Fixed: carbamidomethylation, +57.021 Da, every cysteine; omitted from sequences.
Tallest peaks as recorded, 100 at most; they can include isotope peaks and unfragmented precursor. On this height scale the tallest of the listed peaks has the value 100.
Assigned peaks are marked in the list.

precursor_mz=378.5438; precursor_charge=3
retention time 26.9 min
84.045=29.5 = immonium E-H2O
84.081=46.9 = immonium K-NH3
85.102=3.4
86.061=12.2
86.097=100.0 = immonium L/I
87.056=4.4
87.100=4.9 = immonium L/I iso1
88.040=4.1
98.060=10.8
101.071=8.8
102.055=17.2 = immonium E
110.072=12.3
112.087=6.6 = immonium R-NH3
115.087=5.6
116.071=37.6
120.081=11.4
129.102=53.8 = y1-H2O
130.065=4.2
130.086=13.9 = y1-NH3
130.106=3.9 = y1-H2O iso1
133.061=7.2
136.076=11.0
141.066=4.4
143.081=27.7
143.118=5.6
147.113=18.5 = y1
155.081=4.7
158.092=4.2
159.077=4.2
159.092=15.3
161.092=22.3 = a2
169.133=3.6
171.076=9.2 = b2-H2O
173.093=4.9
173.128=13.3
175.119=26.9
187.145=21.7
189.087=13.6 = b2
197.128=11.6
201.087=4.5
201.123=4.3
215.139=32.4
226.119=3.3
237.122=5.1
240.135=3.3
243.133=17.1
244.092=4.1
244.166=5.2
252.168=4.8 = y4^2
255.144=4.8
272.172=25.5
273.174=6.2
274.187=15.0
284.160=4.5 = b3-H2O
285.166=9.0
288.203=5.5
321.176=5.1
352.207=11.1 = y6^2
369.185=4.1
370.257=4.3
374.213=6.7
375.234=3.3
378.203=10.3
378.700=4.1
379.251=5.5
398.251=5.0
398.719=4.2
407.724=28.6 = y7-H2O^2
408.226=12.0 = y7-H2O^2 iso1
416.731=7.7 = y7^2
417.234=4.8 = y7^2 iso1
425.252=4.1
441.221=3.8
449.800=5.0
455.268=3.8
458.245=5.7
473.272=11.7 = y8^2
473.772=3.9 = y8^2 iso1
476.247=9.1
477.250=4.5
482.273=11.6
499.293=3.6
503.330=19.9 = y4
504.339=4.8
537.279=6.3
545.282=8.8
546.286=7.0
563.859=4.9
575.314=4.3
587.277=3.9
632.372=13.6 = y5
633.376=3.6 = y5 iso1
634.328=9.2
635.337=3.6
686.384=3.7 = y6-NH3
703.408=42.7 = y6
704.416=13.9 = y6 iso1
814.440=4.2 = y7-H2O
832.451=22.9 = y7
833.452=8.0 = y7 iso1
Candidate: STLEAETRVK
Chance of being right: 99%
Alternatives: none
Molecular formula: C47H84N14O18
Monoisotopic mass: 1132.6088 Da
Mass error: +0.7 ppm
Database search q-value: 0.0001
Taxon: Homo sapiens
Neutral mass: 1132.610 Da
Order not fixed by the main ion series: S1-T2, T7-V9

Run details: Sample: Homo sapiens. Conditions of this sample: material: healthy skin; clinical group: healthy volunteer. Proteins were proteolysed with trypsin. The fragmentation method was HCD, and the measurements were made on Q Exactive.